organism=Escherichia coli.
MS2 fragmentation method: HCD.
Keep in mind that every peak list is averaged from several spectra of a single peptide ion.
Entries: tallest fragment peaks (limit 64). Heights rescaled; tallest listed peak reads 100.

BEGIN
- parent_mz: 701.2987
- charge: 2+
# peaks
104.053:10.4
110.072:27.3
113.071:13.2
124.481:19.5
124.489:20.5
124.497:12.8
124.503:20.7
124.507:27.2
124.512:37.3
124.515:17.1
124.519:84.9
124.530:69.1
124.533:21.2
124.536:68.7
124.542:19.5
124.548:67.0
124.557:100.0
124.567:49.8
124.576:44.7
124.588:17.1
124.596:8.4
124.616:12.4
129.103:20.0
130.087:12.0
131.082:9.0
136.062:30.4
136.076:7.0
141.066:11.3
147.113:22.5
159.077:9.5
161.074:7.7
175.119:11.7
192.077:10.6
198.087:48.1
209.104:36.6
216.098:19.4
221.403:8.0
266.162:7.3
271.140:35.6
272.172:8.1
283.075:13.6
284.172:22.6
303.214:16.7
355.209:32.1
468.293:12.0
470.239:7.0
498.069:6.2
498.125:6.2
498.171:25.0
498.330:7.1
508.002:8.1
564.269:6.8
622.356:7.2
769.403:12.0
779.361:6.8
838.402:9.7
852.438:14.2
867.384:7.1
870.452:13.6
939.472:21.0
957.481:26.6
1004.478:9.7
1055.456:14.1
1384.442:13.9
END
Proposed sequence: GTGMSTS(ph)TMIAHK
Probability: 0.65
Close rivals: GTGMSTST(ph)MIAHK - 0.25
The peaks do not settle the modification site.
Fragment annotation for the first candidate:
104.05  imm(M)
110.07  imm(H)
129.10  y1-H2O
130.09  y1-NH3
131.08  a2
141.07  b2-H2O
147.11  y1
159.08  b2
198.09  b3-H2O
216.10  b3
266.16  y2-H2O
284.17  y2
355.21  y3
468.29  y4
769.40  y7-H3PO4
867.38  y7
870.45  y8-H3PO4
957.48  y9-H3PO4
1055.46  y9